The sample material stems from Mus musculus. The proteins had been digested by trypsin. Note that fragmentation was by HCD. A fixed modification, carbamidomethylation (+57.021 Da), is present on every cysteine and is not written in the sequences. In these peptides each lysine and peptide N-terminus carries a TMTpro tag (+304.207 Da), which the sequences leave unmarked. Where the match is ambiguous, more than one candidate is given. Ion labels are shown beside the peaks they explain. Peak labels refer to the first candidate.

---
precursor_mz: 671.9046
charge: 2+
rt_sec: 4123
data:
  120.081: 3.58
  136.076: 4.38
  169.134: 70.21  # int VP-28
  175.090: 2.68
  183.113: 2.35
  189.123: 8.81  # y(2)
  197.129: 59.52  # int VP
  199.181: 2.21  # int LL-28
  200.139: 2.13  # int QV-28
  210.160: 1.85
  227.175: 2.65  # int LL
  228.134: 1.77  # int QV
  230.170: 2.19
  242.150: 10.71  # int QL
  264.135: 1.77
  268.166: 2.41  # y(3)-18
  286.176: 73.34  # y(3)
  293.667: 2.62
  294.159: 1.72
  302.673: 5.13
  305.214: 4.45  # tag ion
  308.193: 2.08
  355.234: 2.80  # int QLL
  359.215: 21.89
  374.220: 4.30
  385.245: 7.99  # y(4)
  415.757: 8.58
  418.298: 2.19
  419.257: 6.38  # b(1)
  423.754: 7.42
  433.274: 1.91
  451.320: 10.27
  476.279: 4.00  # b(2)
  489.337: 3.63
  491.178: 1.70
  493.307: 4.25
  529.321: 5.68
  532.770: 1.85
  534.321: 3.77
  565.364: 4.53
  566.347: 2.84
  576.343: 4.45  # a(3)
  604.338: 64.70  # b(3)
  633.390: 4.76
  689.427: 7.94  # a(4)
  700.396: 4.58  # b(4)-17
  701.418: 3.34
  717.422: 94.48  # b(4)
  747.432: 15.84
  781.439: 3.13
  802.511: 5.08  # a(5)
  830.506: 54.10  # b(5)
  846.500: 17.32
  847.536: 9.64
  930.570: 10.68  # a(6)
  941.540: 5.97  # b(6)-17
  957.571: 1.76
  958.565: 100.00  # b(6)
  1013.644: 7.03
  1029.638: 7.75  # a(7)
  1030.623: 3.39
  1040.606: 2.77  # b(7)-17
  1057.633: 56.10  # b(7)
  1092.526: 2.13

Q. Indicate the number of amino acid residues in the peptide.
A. Its length is 10 residues.

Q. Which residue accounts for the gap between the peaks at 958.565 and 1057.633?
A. A difference of 99.068 is observed; it matches valine (V), residue mass 99.068.

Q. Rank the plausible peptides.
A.
- NGQLLQVPVA	0.99

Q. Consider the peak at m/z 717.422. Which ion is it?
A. Peak m/z 717.422 -> b(4): the first 4 residues (NGQL), charge 1+.

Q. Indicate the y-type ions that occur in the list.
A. y2, y3 and y4.

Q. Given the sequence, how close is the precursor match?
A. Error +0.4 ppm vs. calculated m/z 671.9043.